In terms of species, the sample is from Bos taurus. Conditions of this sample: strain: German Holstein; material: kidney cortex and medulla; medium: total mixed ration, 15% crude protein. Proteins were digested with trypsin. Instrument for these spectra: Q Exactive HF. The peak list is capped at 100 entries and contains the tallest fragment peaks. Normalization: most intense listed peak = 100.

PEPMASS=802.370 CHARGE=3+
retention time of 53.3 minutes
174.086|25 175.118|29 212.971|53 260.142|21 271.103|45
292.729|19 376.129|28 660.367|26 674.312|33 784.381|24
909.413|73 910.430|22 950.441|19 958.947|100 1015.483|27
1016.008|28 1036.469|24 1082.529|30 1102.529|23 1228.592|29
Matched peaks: a2 = 174.086; y1 = 175.118; b3 = 376.129; y6 = 660.367; y16++ = 909.413; y17-NH3++ = 950.441; y17++ = 958.947; y18++ = 1015.483; y19++ = 1102.529
Proposed peptides:
* NSC(pam)IVC(pam)NMGHSNTEIDVASLR	0.90
Modifications: propionamide on C3 and propionamide on C6; Molecular formula: C96H161N31O35S3; Calculated mass: 2404.0933 Da; Cleavages seen: 6 of 20; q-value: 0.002; Protein: Adenosylhomocysteinase 3 (AHCYL2, A6QLP2); Precursor neutral mass: 2404.088 Da; Order not fixed by the main ion series: N1-S2, C6-I15, D16-L20